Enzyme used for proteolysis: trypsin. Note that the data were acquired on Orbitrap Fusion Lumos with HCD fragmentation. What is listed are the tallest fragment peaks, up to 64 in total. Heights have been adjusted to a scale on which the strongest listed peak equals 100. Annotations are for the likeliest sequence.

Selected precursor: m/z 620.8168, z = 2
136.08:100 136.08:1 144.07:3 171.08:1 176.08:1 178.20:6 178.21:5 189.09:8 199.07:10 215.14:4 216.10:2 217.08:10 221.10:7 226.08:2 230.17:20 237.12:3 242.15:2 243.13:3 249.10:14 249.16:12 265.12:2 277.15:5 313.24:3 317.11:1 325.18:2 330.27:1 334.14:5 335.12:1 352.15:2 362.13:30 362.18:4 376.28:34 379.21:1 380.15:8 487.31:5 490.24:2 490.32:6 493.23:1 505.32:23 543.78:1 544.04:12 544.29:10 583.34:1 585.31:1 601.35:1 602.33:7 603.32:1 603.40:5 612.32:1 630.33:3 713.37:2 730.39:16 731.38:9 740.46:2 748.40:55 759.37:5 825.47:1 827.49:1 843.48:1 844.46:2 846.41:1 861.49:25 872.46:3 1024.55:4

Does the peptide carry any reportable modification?
Yes, the following: a TMT 6/10/11-plex tag on K8.

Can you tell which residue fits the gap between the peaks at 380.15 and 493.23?
Taking the difference yields 113.08, in agreement with leucine or isoleucine (L/I), residue mass 113.08.

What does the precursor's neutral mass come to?
Computed: 1239.619 Da. Method: (m/z − 1.00728) × 2.

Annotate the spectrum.
376.28 → y1
505.32 → y2
748.40 → y4
861.49 → y5
1024.55 → y6
217.08 → b2
380.15 → b3
493.23 → b4
487.31 → y2-H2O
601.35 → y3-H2O
602.33 → y3-NH3
730.39 → y4-H2O
731.38 → y4-NH3
843.48 → y5-H2O
844.46 → y5-NH3
199.07 → b2-H2O
362.13 → b3-H2O
189.09 → a2
352.15 → a3
215.14 → int LE-CO
237.12 → int TY-CO
243.13 → int LE
249.16 → int YL-CO
265.12 → int TY
277.15 → int YL
136.08 → immonium Y
230.17 → whole tag

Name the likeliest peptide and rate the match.
DTYLENEK[TMT6plex] (98%)